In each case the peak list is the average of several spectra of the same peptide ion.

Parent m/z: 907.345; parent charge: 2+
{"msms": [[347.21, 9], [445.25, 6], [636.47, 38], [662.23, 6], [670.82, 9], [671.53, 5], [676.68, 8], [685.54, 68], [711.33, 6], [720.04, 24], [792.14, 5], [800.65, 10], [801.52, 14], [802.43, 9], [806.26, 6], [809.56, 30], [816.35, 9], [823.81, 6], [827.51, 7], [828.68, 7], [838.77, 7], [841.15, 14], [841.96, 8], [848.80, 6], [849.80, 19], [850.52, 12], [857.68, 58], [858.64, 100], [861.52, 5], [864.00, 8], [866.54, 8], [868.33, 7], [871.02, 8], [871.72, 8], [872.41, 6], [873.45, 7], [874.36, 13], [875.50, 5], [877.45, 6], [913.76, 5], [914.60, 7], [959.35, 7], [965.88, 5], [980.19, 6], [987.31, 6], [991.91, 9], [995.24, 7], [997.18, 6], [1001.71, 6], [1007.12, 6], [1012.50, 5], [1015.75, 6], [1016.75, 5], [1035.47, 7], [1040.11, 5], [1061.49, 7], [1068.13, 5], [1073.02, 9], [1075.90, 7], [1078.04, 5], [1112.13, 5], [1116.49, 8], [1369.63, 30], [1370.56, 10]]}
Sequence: NYS(ph)PPNFSNES(ph)IER
Estimated confidence: fairly confident, 95%
Calculated mass: 1812.6757 Da
Intensity explained: 46%
Order not fixed by the main ion series: Y2-S3, P4-N6, F7-S8, N9-R14
Fragment matches:
m/z 858.64: precursor-98^2
m/z 685.54: y11^2
m/z 636.47: y11-98^2
m/z 1369.63: y11
m/z 720.04: y12-98^2
m/z 801.52: y13-98^2
m/z 850.52: y13^2
m/z 1370.56: y11 13C
m/z 347.21: b3-98
m/z 816.35: y7-98
m/z 959.35: a8
m/z 827.51: y6
m/z 1061.49: y8
m/z 987.31: b8
m/z 872.41: a7
m/z 445.25: b3

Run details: The sample was sourced from Plasmodium falciparum. Ions fragmented via CID. Fragment masses are of low resolution, good to about 0.5 m/z.